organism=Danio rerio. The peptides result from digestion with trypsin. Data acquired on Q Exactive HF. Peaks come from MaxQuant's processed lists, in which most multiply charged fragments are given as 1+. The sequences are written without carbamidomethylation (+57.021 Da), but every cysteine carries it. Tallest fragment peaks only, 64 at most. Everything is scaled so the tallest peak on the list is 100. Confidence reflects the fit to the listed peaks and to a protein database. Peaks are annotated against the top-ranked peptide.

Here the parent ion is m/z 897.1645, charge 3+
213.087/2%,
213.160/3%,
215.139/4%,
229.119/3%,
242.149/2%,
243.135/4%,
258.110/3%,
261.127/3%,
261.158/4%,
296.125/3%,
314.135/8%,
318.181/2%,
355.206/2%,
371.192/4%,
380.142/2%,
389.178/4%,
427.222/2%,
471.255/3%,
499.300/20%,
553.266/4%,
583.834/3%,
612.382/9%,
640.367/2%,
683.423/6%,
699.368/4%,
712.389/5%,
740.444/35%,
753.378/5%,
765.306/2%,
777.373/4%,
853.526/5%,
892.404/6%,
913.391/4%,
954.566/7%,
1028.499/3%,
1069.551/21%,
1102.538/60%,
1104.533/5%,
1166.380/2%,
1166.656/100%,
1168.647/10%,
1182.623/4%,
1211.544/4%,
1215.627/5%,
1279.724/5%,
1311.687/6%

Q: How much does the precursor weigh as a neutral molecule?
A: Neutral mass: 2688.472 Da; formula: (m/z − 1.00728) × 3.

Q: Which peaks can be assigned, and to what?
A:
499.300 y4
612.382 y5 +L
683.423 y6 +A
740.444 y7 +G
853.526 y8 +L
954.566 y9 +T
1166.656 y11 +PD
583.834 y11 2+
1279.724 y12 +L
640.367 y12 2+
243.135 b2 +LE
371.192 b3 +Q
712.389 b6 +LDL
1069.551 b10
1182.623 b11 +L
1311.687 b12 +E
215.139 a2
213.087 int. PD
213.160 int. VL
229.119 int. LD
242.149 int. QL
258.110 int. EQ
296.125 int. PDT-H2O
314.135 int. PDT
427.222 int. LPDT

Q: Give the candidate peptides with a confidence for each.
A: LEQLDLGSNVLEVLPDTLGALPNLR
Est. probability: 99%

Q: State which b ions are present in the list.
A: b2, b3, b6, b10, b11 and b12.

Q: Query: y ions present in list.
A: y4, y5, y6, y7, y8, y9, y11 and y12.

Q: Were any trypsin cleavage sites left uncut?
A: None.

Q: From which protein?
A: Protein scribble homolog (scrib, Q4H4B6), residues 176 to 200.